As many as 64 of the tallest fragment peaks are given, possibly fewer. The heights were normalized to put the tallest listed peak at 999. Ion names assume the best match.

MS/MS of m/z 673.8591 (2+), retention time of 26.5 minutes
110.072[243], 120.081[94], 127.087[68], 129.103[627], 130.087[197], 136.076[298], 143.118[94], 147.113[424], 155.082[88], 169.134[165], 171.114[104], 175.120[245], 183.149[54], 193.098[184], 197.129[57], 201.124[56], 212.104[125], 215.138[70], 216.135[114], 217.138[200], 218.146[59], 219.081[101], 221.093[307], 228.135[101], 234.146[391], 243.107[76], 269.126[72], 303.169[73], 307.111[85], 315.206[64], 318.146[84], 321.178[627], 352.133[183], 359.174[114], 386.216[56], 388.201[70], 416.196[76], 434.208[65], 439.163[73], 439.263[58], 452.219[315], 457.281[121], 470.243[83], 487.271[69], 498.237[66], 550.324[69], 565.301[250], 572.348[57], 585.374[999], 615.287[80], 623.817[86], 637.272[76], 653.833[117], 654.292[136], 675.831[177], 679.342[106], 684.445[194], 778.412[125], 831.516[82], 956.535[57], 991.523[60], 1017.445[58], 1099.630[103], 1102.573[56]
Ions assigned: 147.113 (y1), 565.301 (y5), 679.342 (y6), 778.412 (y7), 991.523 (y9), 171.114 (b2), 228.135 (b3), 129.103 (y1-H2O), 130.087 (y1-NH3), 143.118 (a2), 269.126 (int. NPG), 318.146 (int. PGY), 136.076 (imm(Y))
Peptide: LGGGANVVNPGYTK
P(correct): 99%
Modifications: none; Chemical formula: C59H95N17O19; Calculated monoisotopic mass: 1345.6990 Da; Share of listed intensity explained: 26%; Bond coverage: 7 of 13; Neutral mass: 1345.704 Da; Stretches of unproven order: L1-G2, G4-A5, N6-V7, P10-T13

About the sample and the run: Proteins were digested with trypsin. Fragmentation mode: HCD.